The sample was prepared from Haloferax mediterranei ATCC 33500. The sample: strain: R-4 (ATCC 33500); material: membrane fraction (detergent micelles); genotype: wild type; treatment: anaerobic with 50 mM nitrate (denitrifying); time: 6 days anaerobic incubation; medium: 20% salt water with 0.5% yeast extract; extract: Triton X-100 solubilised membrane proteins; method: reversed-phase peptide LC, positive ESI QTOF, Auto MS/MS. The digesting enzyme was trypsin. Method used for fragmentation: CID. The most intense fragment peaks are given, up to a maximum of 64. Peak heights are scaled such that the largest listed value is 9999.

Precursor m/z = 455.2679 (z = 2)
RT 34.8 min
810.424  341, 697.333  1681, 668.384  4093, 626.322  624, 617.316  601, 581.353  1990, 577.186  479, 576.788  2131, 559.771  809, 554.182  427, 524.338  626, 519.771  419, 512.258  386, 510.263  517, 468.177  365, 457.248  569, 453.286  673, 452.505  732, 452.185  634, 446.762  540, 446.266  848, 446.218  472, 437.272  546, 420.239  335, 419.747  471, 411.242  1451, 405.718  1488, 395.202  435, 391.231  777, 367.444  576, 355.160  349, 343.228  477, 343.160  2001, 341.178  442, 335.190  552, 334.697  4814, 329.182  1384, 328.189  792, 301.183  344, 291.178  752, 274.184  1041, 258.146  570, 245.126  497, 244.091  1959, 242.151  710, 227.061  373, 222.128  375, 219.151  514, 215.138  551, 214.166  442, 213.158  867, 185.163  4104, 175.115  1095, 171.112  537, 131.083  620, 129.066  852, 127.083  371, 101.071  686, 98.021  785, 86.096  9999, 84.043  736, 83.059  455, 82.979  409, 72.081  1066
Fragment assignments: 274.184 = y2, 411.242 = y3, 524.338 = y4, 581.353 = y5, 291.178 = y5++, 668.384 = y6, 334.697 = y6++, 391.231 = y7++, 419.747 = y8++, 129.066 = b2, 242.151 = b3, 329.182 = b4, 101.071 = a2, 446.266 = parent-H2O++, 446.762 = parent-NH3++, 171.112 = GI internal, 258.146 = GIS internal, 395.202 = SGLH internal, 72.081 = imm. V, 86.096 = imm. L/I
Suggested sequence: AGISGLHVR
Chance of being right: 99%
Modified residues: none
Monoisotopic mass: 908.5192 Da
Precursor error: +2.2 ppm
Bonds covered: 7 of 8
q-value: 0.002
Protein's organism: Haloferax mediterranei
Neutral mass: 908.521 Da